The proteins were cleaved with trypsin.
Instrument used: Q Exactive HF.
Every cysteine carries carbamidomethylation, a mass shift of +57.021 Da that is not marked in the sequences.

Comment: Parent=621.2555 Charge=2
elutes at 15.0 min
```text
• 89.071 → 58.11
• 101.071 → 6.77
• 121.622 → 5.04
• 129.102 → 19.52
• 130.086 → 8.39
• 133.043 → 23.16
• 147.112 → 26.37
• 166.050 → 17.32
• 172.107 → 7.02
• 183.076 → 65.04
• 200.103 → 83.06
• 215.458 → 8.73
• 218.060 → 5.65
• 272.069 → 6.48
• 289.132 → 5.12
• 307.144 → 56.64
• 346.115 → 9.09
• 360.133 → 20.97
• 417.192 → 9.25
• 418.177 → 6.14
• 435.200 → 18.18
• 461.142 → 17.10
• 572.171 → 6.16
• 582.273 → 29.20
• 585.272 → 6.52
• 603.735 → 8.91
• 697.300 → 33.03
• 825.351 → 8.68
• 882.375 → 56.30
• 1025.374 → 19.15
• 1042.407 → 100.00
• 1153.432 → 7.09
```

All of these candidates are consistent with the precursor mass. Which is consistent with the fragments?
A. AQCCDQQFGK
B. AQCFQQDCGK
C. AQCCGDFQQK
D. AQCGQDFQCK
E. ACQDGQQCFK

Candidate D, AQCGQDFQCK.

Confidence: confident, 99%
Peak annotations:
- 101.071: Imm-Q
- 129.102: y1-H2O
- 130.086: y1-NH3
- 133.043: Imm-C(cam)
- 147.112: y1
- 172.107: a2
- 183.076: b2-NH3
- 200.103: b2
- 218.060: internal CG
- 289.132: y2-H2O
- 307.144: y2
- 346.115: internal QCG
- 360.133: b3
- 417.192: y3-H2O
- 418.177: y3-NH3
- 435.200: y3
- 461.142: internal CGQD
- 582.273: y4
- 697.300: y5
- 825.351: y6
- 882.375: y7
- 1025.374: y8-NH3
- 1042.407: y8
- 1153.432: y9-NH3